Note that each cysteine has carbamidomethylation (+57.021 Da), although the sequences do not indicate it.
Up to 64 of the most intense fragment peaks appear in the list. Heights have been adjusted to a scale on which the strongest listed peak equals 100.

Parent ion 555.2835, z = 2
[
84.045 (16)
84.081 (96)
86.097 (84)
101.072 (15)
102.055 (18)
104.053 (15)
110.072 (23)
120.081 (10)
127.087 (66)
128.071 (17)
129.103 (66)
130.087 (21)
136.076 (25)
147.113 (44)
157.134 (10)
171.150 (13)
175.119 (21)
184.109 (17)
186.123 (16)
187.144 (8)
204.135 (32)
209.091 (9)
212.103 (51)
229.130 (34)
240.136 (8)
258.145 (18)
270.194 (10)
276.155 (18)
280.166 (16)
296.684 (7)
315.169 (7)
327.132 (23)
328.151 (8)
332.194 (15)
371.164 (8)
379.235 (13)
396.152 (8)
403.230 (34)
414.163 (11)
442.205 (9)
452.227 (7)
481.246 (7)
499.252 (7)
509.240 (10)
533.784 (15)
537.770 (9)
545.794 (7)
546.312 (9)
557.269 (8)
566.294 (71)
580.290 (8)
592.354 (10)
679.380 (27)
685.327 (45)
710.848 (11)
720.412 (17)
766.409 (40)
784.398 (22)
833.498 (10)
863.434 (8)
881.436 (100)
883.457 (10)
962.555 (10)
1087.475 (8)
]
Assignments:
- imm(Q-NH3), 84.045
- imm(K-NH3), 84.081
- imm(L/I), 86.097
- imm(Q), 101.072
- y1-H2O, 129.103
- y1-NH3, 130.087
- imm(Y), 136.076
- y1, 147.113
- y2-H2O, 186.123
- y2, 204.135
- b2-NH3, 212.103
- b2, 229.130
- y3-NH3, 315.169
- b3-NH3, 327.132
- y3, 332.194
- y4, 403.230
- b4-NH3, 414.163
- y5, 566.294
- y6, 679.380
- y7, 766.409
- y8-H2O, 863.434
- y8, 881.436
Match: [Carbamyl]-GKDSLYAQGK
Estimated confidence: almost certain, 99%
Other candidates: none in contention
Modified residues: carbamylation on the N-terminus | Theoretical neutral mass: 1108.5513 Da | Cleavages seen: 8 of 9 | Observed mass: 1108.552 Da | Residues whose order the peaks leave open: G1-K2

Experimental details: The sample material stems from Homo sapiens. Sample details: material: glioblastoma cell line cells. Frag. method: HCD.